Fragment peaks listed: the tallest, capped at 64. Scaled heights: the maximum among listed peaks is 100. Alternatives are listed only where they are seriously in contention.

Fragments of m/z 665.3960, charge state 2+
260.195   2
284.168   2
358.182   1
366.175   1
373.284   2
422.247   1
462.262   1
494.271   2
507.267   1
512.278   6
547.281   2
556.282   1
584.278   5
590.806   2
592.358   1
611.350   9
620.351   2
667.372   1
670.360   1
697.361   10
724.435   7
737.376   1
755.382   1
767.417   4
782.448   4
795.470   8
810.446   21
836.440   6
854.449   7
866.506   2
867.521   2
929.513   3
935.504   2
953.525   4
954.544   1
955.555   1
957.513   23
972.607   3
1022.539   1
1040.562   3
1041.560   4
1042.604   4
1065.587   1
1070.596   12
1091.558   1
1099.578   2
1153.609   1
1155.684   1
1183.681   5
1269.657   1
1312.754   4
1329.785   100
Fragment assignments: 260.20: y2, 373.28: y3, 972.61: y8, 358.18: b3, 584.28: b5, 697.36: b6, 810.45: b7, 957.51: b8, 1070.60: b9, 1183.68: b10, 556.28: a5, 782.45: a7, 929.51: a8, 1042.60: a9, 1155.68: a10, 1329.79: precursor
Call: NSRPEIIFLLK (almost certain, 99%)
Modified residues: none
Molecular formula: C62H104N16O16
Calculated monoisotopic mass: 1328.7816 Da
Matched intensity: 67%
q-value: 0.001
Organism: Mus musculus

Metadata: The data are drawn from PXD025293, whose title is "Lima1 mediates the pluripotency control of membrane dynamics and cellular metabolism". Sample: Mus musculus. Recorded for this sample: treatment: proximity-dependent biotinylation of Lima1 interactors; extract: anti-biotin antibody enrichment of biotinylated peptides. Cleavage enzyme: trypsin. Data were collected on timsTOF Pro. Charge deconvolution was applied to those fragments whose charge was readable.